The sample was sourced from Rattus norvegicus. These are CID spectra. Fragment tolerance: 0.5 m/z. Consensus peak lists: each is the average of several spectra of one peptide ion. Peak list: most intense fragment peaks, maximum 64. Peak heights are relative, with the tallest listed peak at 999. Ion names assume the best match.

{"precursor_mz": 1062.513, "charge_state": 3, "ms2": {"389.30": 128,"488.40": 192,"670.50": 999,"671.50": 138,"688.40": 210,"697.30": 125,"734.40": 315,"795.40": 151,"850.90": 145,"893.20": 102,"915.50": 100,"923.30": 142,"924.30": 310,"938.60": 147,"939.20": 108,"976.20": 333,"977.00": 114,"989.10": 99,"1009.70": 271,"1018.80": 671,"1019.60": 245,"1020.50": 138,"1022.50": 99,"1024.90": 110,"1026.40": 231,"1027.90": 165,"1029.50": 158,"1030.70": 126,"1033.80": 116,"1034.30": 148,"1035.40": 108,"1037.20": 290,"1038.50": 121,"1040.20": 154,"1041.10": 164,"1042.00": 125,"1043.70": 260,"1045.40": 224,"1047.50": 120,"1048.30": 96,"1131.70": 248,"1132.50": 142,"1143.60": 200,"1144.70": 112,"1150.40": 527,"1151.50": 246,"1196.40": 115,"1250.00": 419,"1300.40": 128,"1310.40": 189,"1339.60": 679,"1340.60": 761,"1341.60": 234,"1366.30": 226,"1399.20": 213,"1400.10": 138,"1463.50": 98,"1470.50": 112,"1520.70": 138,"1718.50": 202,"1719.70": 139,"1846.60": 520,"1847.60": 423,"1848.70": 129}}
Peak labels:
| m/z | ion |
|---|---|
| 488.40 | y5 |
| 688.40 | y7 +TV |
| 915.50 | y9 +NL |
| 1029.50 | y10 +N |
| 1143.60 | y11 +N |
| 1339.60 | y13 +PV |
| 670.50 | y13^2+ |
| 734.40 | y14^2+ +Q |
| 938.60 | y17^2+ +C(+57.02)TF |
| 1018.80 | y18^2+ +C(+57.02) |
| 1131.70 | y20^2+ +LL |
| 1196.40 | y21^2+ +E |
| 1366.30 | y25^2+ |
| 795.40 | b8 |
| 924.30 | b9 +E |
| 1037.20 | b10 +L |
| 1150.40 | b11 +L |
| 1310.40 | b12 +C(+57.02) |
| 1470.50 | b13 +C(+57.02) |
| 1718.50 | b15 +TF |
| 1846.60 | b16 +Q |
| 1250.00 | b22^2+ |
| 1300.40 | b23^2+ +T |
| 1399.20 | b25^2+ +VV |
| 850.90 | b15-18^2+ |
| 1340.60 | b24-18^2+ |
| 1030.70 | y10 iso1 |
| 1144.70 | y11 iso1 |
| 1151.50 | b11 iso1 |
| 1719.70 | b15 iso1 |
| 1847.60 | b16 iso1 |
Putative peptide: EIPDPDGAELLC(+57.02)C(+57.02)TFQPVNNNLTVVGNAK
Est. probability: 99%
Other contenders: none in contention
Mods: carbamidomethylation on C12 and carbamidomethylation on C13
Molecular formula: C136H217N37O47S2
Theoretical neutral mass: 3184.5169 Da
Bonds covered: 16 of 28
Order not shown by the fragments: E1-D4, P5-A8, T14-F15, P17-V18, N21-L22, G26-K29